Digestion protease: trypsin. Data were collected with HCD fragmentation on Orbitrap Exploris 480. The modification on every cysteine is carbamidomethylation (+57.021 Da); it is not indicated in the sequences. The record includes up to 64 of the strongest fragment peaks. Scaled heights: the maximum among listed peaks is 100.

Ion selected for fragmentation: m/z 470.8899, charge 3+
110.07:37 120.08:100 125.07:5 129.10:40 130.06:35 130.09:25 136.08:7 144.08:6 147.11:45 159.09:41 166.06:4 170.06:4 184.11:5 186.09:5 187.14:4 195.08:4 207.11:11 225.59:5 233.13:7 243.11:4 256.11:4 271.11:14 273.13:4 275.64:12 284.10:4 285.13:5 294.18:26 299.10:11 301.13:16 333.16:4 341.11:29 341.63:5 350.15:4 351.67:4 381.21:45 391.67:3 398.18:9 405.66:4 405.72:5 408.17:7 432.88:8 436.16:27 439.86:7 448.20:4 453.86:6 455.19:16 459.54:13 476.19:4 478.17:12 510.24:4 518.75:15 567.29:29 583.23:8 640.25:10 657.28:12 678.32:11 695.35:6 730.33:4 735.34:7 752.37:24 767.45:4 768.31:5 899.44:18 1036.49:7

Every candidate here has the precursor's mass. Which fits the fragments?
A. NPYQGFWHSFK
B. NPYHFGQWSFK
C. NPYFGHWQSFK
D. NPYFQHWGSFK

Answer B: NPYHFGQWSFK. Matches (b and y ions) = 5 for A, 9 for B, 6 for C and 5 for D.

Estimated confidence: firm
Fragment assignments:
imm H	110.07
imm F	120.08
y1-H2O	129.10
y1-NH3	130.09
imm Y	136.08
y1	147.11
imm W	159.09
a2	184.11
internal GQ	186.09
b2-NH3	195.08
internal YH-CO	273.13
y4-NH3 2+	275.64
internal HF	285.13
y2	294.18
internal YH	301.13
internal FGQ	333.16
b6-NH3 2+	350.15
y3	381.21
internal PYH	398.18
y10 3+	432.88
internal YHF	448.20
y8-NH3 2+	510.24
y8 2+	518.75
y4	567.29
y5-NH3	678.32
y5	695.35
internal PYHFGQ	730.33
y6-NH3	735.34
y6	752.37
y7	899.44
y8	1036.49